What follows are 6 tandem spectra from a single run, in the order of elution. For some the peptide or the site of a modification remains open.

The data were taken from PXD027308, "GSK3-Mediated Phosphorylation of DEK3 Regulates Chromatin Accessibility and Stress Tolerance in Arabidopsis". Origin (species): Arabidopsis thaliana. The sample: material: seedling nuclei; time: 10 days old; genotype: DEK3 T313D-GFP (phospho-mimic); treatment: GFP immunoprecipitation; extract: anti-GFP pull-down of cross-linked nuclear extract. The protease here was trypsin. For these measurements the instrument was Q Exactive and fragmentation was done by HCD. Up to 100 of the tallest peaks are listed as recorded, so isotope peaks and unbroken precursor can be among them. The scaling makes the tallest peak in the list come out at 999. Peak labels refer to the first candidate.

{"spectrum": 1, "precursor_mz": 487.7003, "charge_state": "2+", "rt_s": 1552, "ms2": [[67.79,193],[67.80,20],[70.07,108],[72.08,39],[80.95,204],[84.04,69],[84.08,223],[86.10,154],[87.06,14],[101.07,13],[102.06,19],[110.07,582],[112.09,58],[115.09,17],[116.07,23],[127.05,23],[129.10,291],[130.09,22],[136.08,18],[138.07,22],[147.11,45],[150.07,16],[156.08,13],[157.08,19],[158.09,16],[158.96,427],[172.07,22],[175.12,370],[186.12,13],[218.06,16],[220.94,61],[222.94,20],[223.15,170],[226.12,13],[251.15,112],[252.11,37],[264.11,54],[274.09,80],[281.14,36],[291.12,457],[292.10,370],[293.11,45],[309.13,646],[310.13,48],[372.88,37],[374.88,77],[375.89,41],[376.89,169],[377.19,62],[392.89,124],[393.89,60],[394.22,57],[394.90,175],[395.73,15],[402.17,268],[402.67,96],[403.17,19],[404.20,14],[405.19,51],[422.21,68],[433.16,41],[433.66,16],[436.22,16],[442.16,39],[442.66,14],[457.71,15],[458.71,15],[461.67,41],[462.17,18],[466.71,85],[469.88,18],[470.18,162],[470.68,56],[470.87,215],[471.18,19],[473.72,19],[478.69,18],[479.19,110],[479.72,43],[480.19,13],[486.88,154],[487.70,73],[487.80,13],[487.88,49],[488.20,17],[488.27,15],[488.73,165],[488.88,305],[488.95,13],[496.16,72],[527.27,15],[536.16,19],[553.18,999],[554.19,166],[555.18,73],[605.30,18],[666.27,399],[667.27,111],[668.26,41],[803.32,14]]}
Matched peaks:
ion	m/z
y1 +R	175.12
y4 +GC[+45.9877]D	496.16
y5 +G	553.18
y6 +I	666.27
y7 +H	803.32
y7^2	402.17
b2 +GN	172.07
b3 +H	309.13
b4 +I	422.21
y1-NH3	158.09
y5-NH3	536.16
b3-H2O	291.12
b3-NH3	292.10
b4-H2O	404.20
b4-NH3	405.19
a3	281.14
a4	394.22
p-H2O^2	478.69
p-NH3^2	479.19
p^2	487.70
internal HI-CO	223.15
internal HI	251.15
internal NH	252.11
imm. L/I	86.10
imm. N	87.06
imm. H	110.07
imm. R-NH3	112.09
b3-NH3 iso1	293.11
b3 iso1	310.13
y7^2 iso1	402.67
y7^2 iso2	403.17
p^2 iso1	488.20
y5 iso1	554.19
y6 iso1	667.27
Matches:
- GNHIGGC[+45.9877]DR (probable)

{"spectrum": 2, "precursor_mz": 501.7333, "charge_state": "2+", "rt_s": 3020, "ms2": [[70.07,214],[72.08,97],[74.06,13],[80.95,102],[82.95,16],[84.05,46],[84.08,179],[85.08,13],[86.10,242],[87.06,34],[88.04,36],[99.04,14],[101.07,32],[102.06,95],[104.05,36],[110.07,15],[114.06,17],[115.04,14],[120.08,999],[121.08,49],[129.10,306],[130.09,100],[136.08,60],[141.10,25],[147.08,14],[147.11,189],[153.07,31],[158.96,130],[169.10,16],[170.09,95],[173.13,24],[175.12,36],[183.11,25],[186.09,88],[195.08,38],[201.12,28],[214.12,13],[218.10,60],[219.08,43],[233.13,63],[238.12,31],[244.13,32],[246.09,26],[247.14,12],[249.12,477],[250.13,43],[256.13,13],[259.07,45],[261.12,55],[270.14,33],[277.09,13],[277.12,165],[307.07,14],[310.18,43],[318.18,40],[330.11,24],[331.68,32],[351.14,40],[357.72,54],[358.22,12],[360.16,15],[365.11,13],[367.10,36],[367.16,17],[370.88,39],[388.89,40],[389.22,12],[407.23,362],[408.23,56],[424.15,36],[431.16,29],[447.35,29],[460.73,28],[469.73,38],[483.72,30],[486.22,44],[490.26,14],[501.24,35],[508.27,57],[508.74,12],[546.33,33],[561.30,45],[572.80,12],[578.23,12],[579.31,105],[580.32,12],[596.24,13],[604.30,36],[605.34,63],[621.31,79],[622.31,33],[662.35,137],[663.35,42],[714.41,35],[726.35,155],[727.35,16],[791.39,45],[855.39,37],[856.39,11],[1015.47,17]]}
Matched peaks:
ion	m/z
y1 +K	147.11
y2 +Y	310.18
y3 +P	407.23
y4 +T	508.27
y5 +A	579.31
y6 +M[+15.9949]	726.35
y7 +E	855.39
b2 +FE	277.12
b3 +M[+15.9949]	424.15
b5 +AT	596.24
y1-H2O	129.10
y1-NH3	130.09
y3-H2O	389.22
y4-H2O	490.26
y5-H2O	561.30
y6-CH4SO	662.35
y7-CH4SO	791.39
b3-CH4SO	360.16
b5-H2O	578.23
a2	249.12
p-CH4SO^2	469.73
internal M[+15.9949]A	219.08
internal PY-CO	233.13
internal PY	261.12
internal ATP	270.14
imm. P	70.07
imm. T	74.06
imm. E-H2O	84.05
imm. K-NH3	84.08
imm. E	102.06
imm. M	104.05
imm. F	120.08
imm. Y	136.08
imm. K-NH3 iso1	85.08
imm. F iso1	121.08
a2 iso1	250.13
y3 iso1	408.23
y5 iso1	580.32
y6-CH4SO iso1	663.35
y6 iso1	727.35
y7 iso1	856.39
Matches:
- FEM[+15.9949]ATPYK (confident)
Chemical formula: C46H67N9O14S
Calculated monoisotopic mass: 1001.4528 Da
Error: -0.8 ppm

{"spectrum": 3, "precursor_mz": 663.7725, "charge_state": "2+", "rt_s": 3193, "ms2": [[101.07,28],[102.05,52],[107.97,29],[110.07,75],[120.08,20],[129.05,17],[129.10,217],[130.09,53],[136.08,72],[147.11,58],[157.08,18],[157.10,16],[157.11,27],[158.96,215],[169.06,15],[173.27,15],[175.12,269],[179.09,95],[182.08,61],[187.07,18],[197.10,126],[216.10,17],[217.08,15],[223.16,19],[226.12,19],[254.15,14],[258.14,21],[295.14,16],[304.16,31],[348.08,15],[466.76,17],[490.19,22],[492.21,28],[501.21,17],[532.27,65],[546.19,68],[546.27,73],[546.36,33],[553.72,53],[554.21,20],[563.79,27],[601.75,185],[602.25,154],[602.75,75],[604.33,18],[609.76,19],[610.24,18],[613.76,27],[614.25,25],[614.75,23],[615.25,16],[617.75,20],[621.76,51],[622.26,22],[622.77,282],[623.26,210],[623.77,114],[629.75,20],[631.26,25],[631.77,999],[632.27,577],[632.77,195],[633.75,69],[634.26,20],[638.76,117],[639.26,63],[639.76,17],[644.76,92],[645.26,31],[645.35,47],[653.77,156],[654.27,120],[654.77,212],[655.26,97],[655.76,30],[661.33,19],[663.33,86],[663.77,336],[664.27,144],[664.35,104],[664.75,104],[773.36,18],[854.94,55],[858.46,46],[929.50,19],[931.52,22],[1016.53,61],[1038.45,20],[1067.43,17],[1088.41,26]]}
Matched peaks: no ion series assigned
Matches: not identified

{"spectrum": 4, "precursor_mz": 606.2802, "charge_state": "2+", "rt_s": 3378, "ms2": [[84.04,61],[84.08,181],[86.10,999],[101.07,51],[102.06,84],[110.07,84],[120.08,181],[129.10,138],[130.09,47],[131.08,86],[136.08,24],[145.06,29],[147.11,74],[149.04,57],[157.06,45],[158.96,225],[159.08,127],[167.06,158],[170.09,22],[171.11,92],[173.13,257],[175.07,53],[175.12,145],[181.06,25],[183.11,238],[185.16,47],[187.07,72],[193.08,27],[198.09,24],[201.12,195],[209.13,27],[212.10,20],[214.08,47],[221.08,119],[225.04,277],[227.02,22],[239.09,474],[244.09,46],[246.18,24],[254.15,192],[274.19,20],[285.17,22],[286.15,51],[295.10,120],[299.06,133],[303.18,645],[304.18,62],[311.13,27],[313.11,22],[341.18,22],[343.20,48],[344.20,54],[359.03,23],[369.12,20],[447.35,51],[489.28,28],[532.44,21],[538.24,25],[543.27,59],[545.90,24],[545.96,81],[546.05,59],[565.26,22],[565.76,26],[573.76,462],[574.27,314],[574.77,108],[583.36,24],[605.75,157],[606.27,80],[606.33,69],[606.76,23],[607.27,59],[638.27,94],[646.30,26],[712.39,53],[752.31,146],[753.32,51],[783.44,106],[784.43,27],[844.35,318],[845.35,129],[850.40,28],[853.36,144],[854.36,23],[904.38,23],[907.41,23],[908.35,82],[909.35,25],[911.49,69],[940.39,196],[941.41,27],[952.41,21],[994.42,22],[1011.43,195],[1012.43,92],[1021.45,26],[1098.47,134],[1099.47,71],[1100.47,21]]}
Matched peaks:
ion	m/z
y1 +R	175.12
y2 +V	274.19
y4 +NT	489.28
y5 +C[+45.9877]	638.27
y6 +N	752.31
y7 +T	853.36
y8 +S	940.39
y9 +A	1011.43
y10 +S	1098.47
b2 +IS	201.12
b2-H2O	183.11
b3-H2O	254.15
b4-H2O	341.18
a2	173.13
imm. L/I	86.10
y6 iso1	753.32
y7 iso1	854.36
y9 iso1	1012.43
y10 iso1	1099.47
y10 iso2	1100.47
Matches:
- ISASTNC[+45.9877]NTVR (probable)

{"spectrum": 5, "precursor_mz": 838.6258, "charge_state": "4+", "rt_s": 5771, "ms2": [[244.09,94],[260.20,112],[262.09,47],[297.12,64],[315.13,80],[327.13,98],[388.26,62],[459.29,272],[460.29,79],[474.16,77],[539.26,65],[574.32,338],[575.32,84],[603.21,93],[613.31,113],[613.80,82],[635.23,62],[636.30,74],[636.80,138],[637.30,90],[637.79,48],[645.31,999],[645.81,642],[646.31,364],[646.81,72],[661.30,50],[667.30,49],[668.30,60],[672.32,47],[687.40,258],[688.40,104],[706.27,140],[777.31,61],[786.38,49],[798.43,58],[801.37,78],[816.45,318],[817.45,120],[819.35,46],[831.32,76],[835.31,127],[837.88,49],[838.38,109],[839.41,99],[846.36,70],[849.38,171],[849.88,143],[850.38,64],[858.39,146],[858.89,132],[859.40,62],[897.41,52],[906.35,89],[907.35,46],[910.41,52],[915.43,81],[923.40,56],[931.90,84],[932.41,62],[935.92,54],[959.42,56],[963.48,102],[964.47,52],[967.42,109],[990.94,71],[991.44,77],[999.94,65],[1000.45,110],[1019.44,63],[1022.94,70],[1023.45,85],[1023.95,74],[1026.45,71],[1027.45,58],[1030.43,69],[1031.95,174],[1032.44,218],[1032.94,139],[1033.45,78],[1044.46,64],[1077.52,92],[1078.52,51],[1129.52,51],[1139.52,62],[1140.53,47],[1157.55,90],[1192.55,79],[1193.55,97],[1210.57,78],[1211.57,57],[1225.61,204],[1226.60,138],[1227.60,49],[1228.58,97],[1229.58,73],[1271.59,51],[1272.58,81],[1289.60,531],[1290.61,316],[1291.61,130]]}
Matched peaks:
ion	m/z
y2 +IK	260.20
y3 +Q	388.26
y4 +A	459.29
y5 +D	574.32
y6 +I	687.40
y7 +E	816.45
y8 +M[+15.9949]	963.48
y9 +N	1077.52
y9^2	539.26
y10 +D	1192.55
y11 +P	1289.60
y11^2	645.31
b2 +EN	244.09
b3 +A	315.13
b10	1044.46
b11 +L	1157.55
b12 +A	1228.58
b16^2	858.39
b17^2 +M[+15.9949]	931.90
b18^2 +A	967.42
b19^2 +E	1031.95
y11-CH4SO	1225.61
y11-H2O	1271.59
y11-NH3	1272.58
y11-CH4SO^2	613.31
y11-H2O^2	636.30
y11-NH3^2	636.80
b3-H2O	297.12
b7-H2O	668.30
b9-H2O	897.41
b10-H2O	1026.45
b11-H2O	1139.52
b12-H2O	1210.57
b16-H2O^2	849.38
b19-H2O^2	1022.94
internal NM[+15.9949]	262.09
internal PDN	327.13
internal PDNM[+15.9949]	474.16
internal PDNM[+15.9949]E	603.21
y4 iso1	460.29
y5 iso1	575.32
y11-NH3^2 iso1	637.30
y11-NH3^2 iso2	637.79
y11^2 iso1	645.81
y11^2 iso2	646.31
y11^2 iso3	646.81
y6 iso1	688.40
y7 iso1	817.45
b16-H2O^2 iso1	849.88
b16-H2O^2 iso2	850.38
b16^2 iso1	858.89
b16^2 iso2	859.40
b17^2 iso1	932.41
b19-H2O^2 iso1	1023.45
b19-H2O^2 iso2	1023.95
b10-H2O iso1	1027.45
b19^2 iso1	1032.44
b19^2 iso2	1032.94
b19^2 iso3	1033.45
y9 iso1	1078.52
b11-H2O iso1	1140.53
y10 iso1	1193.55
b12-H2O iso1	1211.57
y11-CH4SO iso1	1226.60
y11-CH4SO iso2	1227.60
b12 iso1	1229.58
y11 iso1	1290.61
y11 iso2	1291.61
Matches:
- ENAGGKETQELAKDEDM[+15.9949]AEPDNM[+15.9949]EIDAQIK (confident)
Chemical formula: C135H219N37O58S2
Calculated monoisotopic mass: 3350.4766 Da
Error: -0.8 ppm

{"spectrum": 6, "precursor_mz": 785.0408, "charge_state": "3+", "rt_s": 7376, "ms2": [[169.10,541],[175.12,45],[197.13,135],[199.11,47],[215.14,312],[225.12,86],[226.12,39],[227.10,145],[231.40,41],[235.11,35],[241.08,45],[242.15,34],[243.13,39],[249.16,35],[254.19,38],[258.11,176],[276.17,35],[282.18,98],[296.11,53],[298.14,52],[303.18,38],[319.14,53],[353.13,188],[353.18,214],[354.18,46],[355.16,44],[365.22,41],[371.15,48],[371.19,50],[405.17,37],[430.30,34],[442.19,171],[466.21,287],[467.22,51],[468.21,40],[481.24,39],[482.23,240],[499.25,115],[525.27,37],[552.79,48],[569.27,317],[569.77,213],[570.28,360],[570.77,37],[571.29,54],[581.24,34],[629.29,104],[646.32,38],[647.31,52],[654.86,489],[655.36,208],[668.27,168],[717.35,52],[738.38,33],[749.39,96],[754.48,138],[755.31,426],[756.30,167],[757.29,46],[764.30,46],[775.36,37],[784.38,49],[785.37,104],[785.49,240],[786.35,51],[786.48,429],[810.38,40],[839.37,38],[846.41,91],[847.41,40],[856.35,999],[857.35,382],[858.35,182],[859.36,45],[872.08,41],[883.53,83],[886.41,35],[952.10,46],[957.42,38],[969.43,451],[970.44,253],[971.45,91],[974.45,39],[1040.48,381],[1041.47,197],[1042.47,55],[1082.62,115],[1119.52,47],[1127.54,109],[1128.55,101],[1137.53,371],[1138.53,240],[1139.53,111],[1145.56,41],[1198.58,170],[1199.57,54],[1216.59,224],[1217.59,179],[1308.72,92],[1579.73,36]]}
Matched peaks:
ion	m/z
y2 +C[+45.9877]K	296.11
y3 +G	353.13
y4 +L	466.21
y5 +D	581.24
y6 +S	668.27
y7 +S	755.31
y8 +T	856.35
y9 +I	969.43
y10 +A	1040.48
y11 +P	1137.53
y11^2	569.27
b2 +EL	243.13
b3 +Q	371.19
b5 +EF	647.31
b10	1145.56
b11 +A	1216.59
b14^2 +PAI	749.39
y11-H2O	1119.52
b2-H2O	225.12
b3-H2O	353.18
b4-H2O	482.23
b5-H2O	629.29
b10-H2O	1127.54
b11-H2O	1198.58
b11-NH3	1199.57
a2	215.14
internal PA	169.10
internal LQ	242.15
internal QE	258.11
internal FK	276.17
internal PAI	282.18
internal DAPA	355.16
internal PASD	371.15
internal QEF	405.17
internal PASDA	442.19
b3-H2O iso1	354.18
y4 iso1	467.22
y11^2 iso1	569.77
y7 iso1	756.30
y8 iso1	857.35
y8 iso2	858.35
y9 iso1	970.44
y9 iso2	971.45
y10 iso1	1041.47
y10 iso2	1042.47
b10-H2O iso1	1128.55
y11 iso1	1138.53
y11 iso2	1139.53
b11 iso1	1217.59
Matches:
- ELQEFKPASDAPAITSSDLGC[+45.9877]K (probable)